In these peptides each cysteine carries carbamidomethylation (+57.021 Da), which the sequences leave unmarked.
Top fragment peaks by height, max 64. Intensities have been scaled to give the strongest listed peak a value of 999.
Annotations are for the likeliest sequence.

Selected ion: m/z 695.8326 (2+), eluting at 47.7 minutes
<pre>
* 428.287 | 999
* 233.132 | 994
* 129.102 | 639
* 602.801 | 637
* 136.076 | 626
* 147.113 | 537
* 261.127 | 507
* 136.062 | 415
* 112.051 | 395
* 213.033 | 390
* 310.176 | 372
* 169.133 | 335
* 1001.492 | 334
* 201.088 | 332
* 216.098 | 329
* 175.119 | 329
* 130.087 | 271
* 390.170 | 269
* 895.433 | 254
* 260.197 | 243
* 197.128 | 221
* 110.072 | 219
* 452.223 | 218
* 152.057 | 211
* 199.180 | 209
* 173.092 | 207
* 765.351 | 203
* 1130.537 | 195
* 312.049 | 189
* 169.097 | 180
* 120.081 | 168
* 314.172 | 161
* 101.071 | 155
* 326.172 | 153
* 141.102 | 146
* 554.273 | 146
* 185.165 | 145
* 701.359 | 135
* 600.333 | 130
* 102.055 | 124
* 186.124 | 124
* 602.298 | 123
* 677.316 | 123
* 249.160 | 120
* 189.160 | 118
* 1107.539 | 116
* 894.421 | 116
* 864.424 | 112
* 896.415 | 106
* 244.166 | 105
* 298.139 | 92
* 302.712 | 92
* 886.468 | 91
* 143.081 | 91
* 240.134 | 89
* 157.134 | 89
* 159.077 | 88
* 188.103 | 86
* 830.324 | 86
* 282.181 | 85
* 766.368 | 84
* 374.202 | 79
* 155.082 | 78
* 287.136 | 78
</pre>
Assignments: y(1) at 147.11, y(2) at 260.20, y(4) at 428.29, y(6) at 600.33, y(9) at 886.47, y(10) at 1001.49, y(11) at 1130.54, b(2) at 261.13, b(3) at 390.17, y(1)-H2O at 129.10, y(1)-NH3 at 130.09, b(2)-CH4SO at 197.13, b(3)-CH4SO at 326.17, a(2) at 233.13, int(PAL) at 282.18, int(GTQ) at 287.14, immonium Q at 101.07, immonium E at 102.06
Proposed sequence: M[Oxidation]LEN[Deamidated]GTQGDPALK - 0.98
Molecular formula: C57H95N15O23S
Error: +4.3 ppm
Intensity explained: 40%
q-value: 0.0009
Residues the ladder does not order: M1-L2, G5-Q7, G8-D9, P10-A11

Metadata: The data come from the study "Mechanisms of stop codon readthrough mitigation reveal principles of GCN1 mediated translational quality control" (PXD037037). Organisms in this study: Caenorhabditis elegans and Homo sapiens. Digestion protease: trypsin. Instrument: Q Exactive HF, HCD.